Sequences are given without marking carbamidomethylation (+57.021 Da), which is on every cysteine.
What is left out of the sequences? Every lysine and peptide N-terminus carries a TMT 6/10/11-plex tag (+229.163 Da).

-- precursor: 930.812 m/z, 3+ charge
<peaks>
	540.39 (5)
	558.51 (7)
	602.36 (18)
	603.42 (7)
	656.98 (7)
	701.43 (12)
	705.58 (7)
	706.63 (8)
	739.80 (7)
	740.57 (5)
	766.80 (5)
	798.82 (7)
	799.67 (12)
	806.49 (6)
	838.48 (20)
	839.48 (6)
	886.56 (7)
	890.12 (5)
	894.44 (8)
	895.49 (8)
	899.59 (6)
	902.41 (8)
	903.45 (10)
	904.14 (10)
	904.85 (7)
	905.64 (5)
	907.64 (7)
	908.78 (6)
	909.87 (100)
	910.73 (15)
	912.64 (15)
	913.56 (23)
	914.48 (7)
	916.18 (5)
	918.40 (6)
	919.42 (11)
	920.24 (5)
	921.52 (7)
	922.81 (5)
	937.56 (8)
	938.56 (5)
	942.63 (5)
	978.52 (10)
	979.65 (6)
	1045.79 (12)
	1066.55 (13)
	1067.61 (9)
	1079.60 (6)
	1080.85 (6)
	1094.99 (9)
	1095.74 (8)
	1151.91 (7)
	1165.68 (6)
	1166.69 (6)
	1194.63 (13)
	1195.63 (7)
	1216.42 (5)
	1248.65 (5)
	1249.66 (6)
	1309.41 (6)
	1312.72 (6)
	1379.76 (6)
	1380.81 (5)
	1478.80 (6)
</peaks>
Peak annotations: 602.36 -> y5 | 701.43 -> y6 | 838.48 -> y7 | 937.56 -> y8 | 1066.55 -> y9 | 1165.68 -> y10 | 1312.72 -> y11 | 706.63 -> y12^2+ | 942.63 -> y17^2+ | 558.51 -> b3 | 705.58 -> b4 | 806.49 -> b5 | 978.52 -> b7 | 1079.60 -> b8 | 1194.63 -> b9 | 1379.76 -> b11 | 1478.80 -> b12 | 1045.79 -> b17^2+ | 1094.99 -> b18^2+ | 603.42 -> y5 M+1 | 839.48 -> y7 M+1 | 938.56 -> y8 M+1 | 979.65 -> b7 M+1 | 1067.61 -> y9 M+1 | 1195.63 -> b9 M+1 | 1380.81 -> b11 M+1
Likeliest peptide: TQVFTTATDGQVM[+15.9949]VEVHVLQGER
ID confidence: 99%
Close rivals: none
Modified residues: oxidation on M13 | Calculated mass: 2789.4221 Da | Backbone bonds with an ion: 15 of 22 | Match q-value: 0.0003 | Measured neutral mass: 2789.414 Da

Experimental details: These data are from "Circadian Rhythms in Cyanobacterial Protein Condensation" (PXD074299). Derived from Synechococcus elongatus PCC 7942 = FACHB-805. The study asks how the circadian clock controls glycogen metabolism in the cyanobacterium Synechococcus elongatus PCC 7942, focusing on rhythmic condensation of glycogen synthase GlgA. Cells collected at dawn and dusk were separated into insoluble pellet and soluble supernatant fractions, and their proteomes were compared by TMT-labelled quantitative proteomics. Sample details: strain: PCC 7942; time: dawn; extract: insoluble pellet fraction. Protein cleavage by trypsin. The fragmentation method was CID, and the measurements were made on Orbitrap Fusion Lumos. Fragment m/z values are accurate only to about 0.5.